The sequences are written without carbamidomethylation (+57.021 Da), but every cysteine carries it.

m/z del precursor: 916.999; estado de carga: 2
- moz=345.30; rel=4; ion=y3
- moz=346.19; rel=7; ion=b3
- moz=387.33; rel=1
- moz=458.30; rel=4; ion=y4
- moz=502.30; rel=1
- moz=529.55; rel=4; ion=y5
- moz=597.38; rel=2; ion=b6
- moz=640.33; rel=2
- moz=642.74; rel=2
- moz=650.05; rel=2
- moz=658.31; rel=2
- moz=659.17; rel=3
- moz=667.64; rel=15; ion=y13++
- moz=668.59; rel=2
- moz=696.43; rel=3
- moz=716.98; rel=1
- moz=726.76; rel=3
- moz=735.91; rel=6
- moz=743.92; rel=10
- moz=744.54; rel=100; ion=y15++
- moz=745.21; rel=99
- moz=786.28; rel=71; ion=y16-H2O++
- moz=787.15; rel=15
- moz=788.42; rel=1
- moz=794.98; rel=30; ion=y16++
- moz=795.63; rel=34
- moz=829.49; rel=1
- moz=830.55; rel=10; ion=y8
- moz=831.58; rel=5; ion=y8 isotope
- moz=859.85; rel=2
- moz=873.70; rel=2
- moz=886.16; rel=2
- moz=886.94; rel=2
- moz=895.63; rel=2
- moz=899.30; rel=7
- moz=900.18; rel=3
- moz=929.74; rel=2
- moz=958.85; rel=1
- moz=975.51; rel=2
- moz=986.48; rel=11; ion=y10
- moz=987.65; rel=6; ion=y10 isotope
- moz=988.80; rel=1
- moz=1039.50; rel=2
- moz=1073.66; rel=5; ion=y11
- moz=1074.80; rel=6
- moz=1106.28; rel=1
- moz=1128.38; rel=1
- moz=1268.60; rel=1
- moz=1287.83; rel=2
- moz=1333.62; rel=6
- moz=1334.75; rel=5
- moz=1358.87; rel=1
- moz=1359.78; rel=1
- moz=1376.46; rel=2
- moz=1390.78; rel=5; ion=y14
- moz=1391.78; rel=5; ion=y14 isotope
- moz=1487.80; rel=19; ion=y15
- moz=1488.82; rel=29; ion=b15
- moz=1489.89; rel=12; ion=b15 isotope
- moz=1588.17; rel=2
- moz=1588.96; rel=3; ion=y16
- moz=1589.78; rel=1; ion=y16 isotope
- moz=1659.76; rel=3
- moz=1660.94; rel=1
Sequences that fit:
1. PFTPGPYSGVSTLALVAR - almost certain, 99%
Explained intensity: 58%; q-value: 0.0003; Source protein: OSJNBb0050O03.8 protein (Os04g0117100, A3AQB2); Protein positions: 2-19; Species: Oryza sativa; Precursor neutral mass: 1831.983 Da; Order not fixed by the main ion series: P1-F2, G9-V10, S11-L13, V16-R18

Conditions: organism=Oryza sativa. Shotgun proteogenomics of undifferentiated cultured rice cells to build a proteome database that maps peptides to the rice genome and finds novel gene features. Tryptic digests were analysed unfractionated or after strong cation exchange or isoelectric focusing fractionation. Experimental condition: material: undifferentiated cultured cells; extract: tryptic digest. Digestion protease: trypsin. Instrument: LTQ Orbitrap. Low-resolution MS/MS; allow 0.5 m/z on fragment masses.